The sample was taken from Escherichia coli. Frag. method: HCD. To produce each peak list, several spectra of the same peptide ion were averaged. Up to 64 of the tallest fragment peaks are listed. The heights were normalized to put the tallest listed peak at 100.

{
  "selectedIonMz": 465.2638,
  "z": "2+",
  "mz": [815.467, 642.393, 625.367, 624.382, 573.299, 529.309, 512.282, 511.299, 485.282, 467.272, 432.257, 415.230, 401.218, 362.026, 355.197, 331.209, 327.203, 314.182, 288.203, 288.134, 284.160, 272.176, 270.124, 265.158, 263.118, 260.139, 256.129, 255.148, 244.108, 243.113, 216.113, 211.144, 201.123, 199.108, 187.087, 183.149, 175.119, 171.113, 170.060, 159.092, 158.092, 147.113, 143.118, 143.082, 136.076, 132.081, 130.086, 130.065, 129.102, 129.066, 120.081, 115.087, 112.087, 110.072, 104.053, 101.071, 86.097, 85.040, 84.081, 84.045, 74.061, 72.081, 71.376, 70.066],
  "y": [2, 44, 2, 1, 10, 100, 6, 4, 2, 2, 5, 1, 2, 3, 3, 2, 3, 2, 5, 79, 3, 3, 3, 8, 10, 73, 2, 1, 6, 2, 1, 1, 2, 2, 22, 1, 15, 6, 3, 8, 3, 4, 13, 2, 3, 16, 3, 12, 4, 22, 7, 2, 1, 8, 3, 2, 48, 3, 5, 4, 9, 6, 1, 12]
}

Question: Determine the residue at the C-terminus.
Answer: That is arginine (R).

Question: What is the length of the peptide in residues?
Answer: Peptide length = 8 residues.

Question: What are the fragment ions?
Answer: 70.066 (Imm-P), 72.081 (Imm-V), 74.061 (a1), 86.097 (Imm-L/I), 112.087 (Imm-R-NH3), 158.092 (y1-NH3), 159.092 (Imm-W), 171.113 (internal-PT-CO), 175.119 (y1), 183.149 (internal-LP-CO), 199.108 (internal-PT), 211.144 (internal-LP), 256.129 (internal-PTG), 260.139 (a2), 265.158 (y5^2), 270.124 (b2-H2O), 288.134 (b2), 314.182 (y3-NH3), 331.209 (y3), 355.197 (internal-PTGV), 401.218 (b3), 415.230 (y4-NH3), 432.257 (y4), 511.299 (y5-H2O), 512.282 (y5-NH3), 529.309 (y5), 624.382 (y6-H2O), 625.367 (y6-NH3), 642.393 (y6)

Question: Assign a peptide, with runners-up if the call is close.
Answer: TWLPTGVR
How sure: very strong
Alternatives: none close

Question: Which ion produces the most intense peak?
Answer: Assignment for m/z 529.309: y5, i.e. the last 5 residues (PTGVR), charge 1+.

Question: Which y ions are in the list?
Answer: y1, y3, y4, y5 and y6.

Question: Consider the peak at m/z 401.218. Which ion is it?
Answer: m/z 401.218, ion b3, the first 3 residues (TWL), charge 1+.

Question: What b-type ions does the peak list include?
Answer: b2 and b3.